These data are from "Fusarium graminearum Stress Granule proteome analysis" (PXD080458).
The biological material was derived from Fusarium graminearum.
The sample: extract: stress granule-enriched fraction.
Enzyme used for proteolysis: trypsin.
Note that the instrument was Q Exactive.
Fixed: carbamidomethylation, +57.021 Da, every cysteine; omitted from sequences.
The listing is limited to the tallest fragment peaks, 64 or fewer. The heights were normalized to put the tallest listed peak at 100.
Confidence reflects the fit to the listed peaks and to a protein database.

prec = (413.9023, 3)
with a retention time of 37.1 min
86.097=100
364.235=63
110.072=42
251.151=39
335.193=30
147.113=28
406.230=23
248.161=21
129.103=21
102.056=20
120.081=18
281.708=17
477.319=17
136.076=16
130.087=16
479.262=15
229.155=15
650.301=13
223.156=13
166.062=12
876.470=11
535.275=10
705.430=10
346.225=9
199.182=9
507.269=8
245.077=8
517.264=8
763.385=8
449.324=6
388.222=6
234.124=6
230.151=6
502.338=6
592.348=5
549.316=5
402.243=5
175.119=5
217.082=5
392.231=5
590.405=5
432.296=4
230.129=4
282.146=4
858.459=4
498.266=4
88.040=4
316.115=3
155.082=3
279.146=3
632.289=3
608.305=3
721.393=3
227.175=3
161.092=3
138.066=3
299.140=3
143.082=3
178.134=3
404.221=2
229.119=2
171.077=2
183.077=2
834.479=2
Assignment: LIHLLDEASTK (high, 99%)
Mods: none
Formula: C55H94N14O18
Precursor error: -1.6 ppm
Backbone bonds with an ion: 9 of 10
Protein's organism: Gibberella zeae
Peak assignments: 86.10 (L/I immonium), 364.24 (b3), 110.07 (H immonium), 251.15 (internal-IH), 335.19 (y3), 147.11 (y1), 406.23 (y4), 248.16 (y2), 129.10 (y1-H2O), 102.06 (E immonium), 477.32 (b4), 130.09 (y1-NH3), 479.26 (internal-HLLD), 650.30 (y6), 223.16 (internal-IH-CO), 876.47 (y8), 535.28 (y5), 705.43 (b6), 346.23 (b3-H2O), 199.18 (a2), 507.27 (y9(2+)), 245.08 (internal-DE), 517.26 (y5-H2O), 763.39 (y7), 449.32 (a4), 388.22 (y4-H2O), 230.15 (y2-H2O), 217.08 (internal-DE-CO), 590.41 (b5), 858.46 (y8-H2O), 498.27 (y9-H2O(2+)), 88.04 (D immonium), 316.12 (internal-DEA), 632.29 (y6-H2O), 227.18 (b2), 229.12 (internal-LD), 834.48 (b7)